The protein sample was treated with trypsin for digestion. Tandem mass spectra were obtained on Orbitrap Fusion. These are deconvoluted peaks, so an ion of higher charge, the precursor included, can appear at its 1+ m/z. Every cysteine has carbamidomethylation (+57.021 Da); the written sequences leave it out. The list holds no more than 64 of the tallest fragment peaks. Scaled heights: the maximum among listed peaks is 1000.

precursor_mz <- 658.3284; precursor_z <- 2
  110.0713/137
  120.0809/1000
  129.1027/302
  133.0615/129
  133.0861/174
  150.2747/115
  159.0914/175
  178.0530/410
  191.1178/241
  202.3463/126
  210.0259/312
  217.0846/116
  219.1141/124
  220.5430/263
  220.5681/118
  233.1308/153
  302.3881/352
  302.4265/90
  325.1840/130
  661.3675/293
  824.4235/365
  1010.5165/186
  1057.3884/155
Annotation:
y5 661.3675
y6 +Y 824.4235
y7 +W 1010.5165
b2 +FA 219.1141
a2 191.1178
Imm-F 120.0809
Imm-W 159.0914
Candidate sequences:
  FASWYELFPR	probable, 90%
Precursor mass error: +1.9 ppm; Share of listed intensity explained: 44%; Bonds covered: 4 of 9; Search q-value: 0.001; Precursor neutral mass: 1314.642 Da